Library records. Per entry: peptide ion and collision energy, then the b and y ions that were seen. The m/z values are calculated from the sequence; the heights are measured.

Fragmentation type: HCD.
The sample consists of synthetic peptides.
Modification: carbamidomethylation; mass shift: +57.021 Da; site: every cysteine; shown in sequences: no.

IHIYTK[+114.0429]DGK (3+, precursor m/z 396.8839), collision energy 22
- [147.113,8] = y1
- [204.134,85] = y2
- [251.150,100] = b2
- [281.153,5] = y4^2
- [314.676,5] = b5^2
- [319.161,95] = y3
- [331.677,7] = y5^2
- [364.234,55] = b3
- [413.209,9] = y6^2
- [435.745,9] = b6^2
- [469.751,21] = y7^2
- [493.259,22] = b7^2
- [521.769,2] = b8^2
- [527.298,33] = b4
- [561.299,37] = y4
- [628.345,13] = b5
- [662.347,28] = y5
- [825.410,16] = y6
- [870.483,1] = b6
- [938.494,1] = y7

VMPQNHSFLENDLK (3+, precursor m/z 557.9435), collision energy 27
- [147.113,4] = y1
- [231.116,9] = b2
- [260.197,10] = y2
- [489.267,2] = y4
- [608.801,3] = y10^2
- [618.309,3] = y5
- [672.831,3] = y11^2
- [721.357,100] = y12^2
- [731.393,3] = y6
- [786.877,4] = y13^2
- [878.462,3] = y7
- [965.494,2] = y8
- [1102.553,1] = y9
- [1216.596,1] = y10

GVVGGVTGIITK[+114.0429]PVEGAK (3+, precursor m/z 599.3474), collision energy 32
- [147.113,7] = y1
- [157.097,41] = b2
- [218.150,2] = y2
- [256.166,9] = b3
- [275.171,10] = y3
- [313.187,7] = b4
- [370.208,4] = b5
- [404.214,11] = y4
- [421.740,5] = y7^2
- [472.264,12] = y8^2
- [503.282,2] = y5
- [528.806,14] = y9^2
- [585.348,5] = y10^2
- [600.335,100] = y6
- [613.859,7] = y11^2
- [664.383,17] = y12^2
- [713.917,6] = y13^2
- [742.428,6] = y14^2
- [770.938,20] = y15^2
- [820.473,7] = y16^2
- [825.465,1] = b17^2
- [842.473,32] = y7
- [943.521,79] = y8
- [1056.605,82] = y9
- [1169.689,13] = y10
- [1226.710,28] = y11
- [1327.758,15] = y12

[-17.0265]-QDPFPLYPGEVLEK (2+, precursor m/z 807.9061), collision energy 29
- [147.113,3] = y1
- [276.155,2] = y2
- [324.119,36] = b3
- [389.239,5] = y3
- [467.748,2] = y8^2
- [471.187,35] = b4
- [488.308,4] = y4
- [568.240,18] = b5
- [572.816,38] = y10^2
- [646.350,2] = y11^2
- [674.372,3] = y6
- [681.324,15] = b6
- [694.877,1] = y12^2
- [771.425,100] = y7
- [844.388,2] = b7
- [934.488,42] = y8
- [1047.572,7] = y9
- [1144.625,37] = y10

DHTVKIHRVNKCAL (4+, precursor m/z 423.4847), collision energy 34
- [132.102,40] = y1
- [203.139,8] = y2
- [253.093,100] = b2
- [333.184,6] = y8^3
- [347.698,2] = b6^2
- [354.141,36] = b3
- [363.170,7] = y3
- [370.878,7] = y9^3
- [400.891,2] = b10^3
- [413.577,4] = y10^3
- [430.742,5] = y7^2
- [443.590,8] = b11^3
- [446.599,4] = y11^3
- [453.209,9] = b4
- [480.282,10] = y12^3
- [491.265,13] = y4
- [494.278,3] = b8^2
- [496.933,8] = b12^3
- [499.272,62] = y8^2
- [520.612,14] = b13^3
- [555.814,26] = y9^2
- [581.304,4] = b5
- [600.833,5] = b10^2
- [619.861,18] = y10^2
- [664.881,3] = b11^2
- [704.376,2] = y6
- [997.536,2] = y8

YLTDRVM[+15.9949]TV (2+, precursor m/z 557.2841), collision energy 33
- [118.086,2] = y1
- [219.134,11] = y2
- [277.155,18] = b2
- [366.169,2] = y3
- [378.202,2] = b3
- [475.752,1] = y8^2
- [621.339,6] = y5
- [649.330,7] = b5
- [736.366,11] = y6
- [748.399,5] = b6
- [837.413,100] = y7
- [895.434,12] = b7
- [950.498,18] = y8
- [996.482,2] = b8